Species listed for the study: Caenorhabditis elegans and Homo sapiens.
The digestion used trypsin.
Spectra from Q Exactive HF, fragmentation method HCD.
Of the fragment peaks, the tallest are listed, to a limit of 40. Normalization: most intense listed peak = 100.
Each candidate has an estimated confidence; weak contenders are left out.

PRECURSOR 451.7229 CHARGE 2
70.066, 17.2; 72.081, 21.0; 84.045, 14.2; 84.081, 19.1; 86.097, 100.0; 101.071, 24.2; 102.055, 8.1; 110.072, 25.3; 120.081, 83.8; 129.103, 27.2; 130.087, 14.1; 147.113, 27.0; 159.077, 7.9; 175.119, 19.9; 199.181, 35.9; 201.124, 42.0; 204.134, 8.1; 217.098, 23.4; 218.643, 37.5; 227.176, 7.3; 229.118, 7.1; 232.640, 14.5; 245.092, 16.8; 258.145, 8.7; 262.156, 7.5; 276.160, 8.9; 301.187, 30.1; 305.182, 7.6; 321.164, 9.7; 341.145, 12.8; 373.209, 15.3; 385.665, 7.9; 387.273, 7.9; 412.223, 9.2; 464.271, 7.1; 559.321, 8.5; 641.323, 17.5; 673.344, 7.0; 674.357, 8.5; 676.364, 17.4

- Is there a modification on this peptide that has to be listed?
  No, none to report.

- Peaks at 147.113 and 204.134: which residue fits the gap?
  Gap 57.021: glycine (G), residue mass 57.021.

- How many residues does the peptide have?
  A total of 8 residues.

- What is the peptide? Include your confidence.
  - FNPDQPGK	good, 95%

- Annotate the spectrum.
  F immonium (120.081); y3 (301.187); y1-H2O (129.103); y1 (147.113); Q immonium (101.071); K-NH3 immonium (84.081); y6 (641.323); P immonium (70.066); b2-NH3 (245.092); Q-NH3 immonium (84.045); y1-NH3 (130.087); PDQ internal (341.145); y6^2 (321.164); y4-NH3 (412.223); y2 (204.134)

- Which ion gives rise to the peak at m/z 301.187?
  m/z: 301.187 | Ion: y3 | Description: the last 3 residues (PGK), charge 1+

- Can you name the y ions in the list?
  y1, y2, y3 and y6.

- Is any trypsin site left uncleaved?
  There are none.